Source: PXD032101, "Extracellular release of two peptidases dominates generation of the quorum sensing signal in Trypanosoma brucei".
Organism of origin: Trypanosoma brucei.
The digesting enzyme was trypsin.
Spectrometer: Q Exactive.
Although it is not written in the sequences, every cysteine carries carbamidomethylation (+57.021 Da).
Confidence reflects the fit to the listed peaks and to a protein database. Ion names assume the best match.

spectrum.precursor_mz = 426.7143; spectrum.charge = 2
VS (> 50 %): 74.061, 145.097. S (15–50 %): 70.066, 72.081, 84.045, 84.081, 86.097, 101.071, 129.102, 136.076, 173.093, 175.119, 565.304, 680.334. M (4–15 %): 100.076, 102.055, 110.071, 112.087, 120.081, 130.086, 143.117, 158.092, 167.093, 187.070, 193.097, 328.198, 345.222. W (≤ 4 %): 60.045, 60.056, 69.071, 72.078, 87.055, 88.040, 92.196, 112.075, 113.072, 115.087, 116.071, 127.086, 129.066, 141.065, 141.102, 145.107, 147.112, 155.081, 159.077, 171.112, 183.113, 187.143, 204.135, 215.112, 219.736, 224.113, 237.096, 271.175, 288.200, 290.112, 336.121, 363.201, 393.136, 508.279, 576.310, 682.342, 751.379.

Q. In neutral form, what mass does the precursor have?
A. Neutral mass: 851.414 Da; formula: (m/z − 1.00728) × 2.

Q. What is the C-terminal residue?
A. Arginine, written R.

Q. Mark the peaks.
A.
  145.10 a2
  74.06 a1
  86.10 L/I immonium
  136.08 Y immonium
  565.30 y5
  173.09 b2
  175.12 y1
  680.33 y6
  345.22 y3
  158.09 y1-NH3
  143.12 int(GL-CO)
  328.20 y3-NH3
  187.07 int(AD)
  112.09 R-NH3 immonium
  159.08 int(AD-CO)
  171.11 int(GL)
  393.14 int(DGYG)
  271.18 y2-NH3
  88.04 D immonium
  751.38 y7
  155.08 b2-H2O
  288.20 y2
  508.28 y4

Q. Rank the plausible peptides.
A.
1) TADGYGLR (confidence 99%)

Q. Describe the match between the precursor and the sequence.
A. Compared with the calculated m/z (426.7141), the error amounts to +0.4 ppm.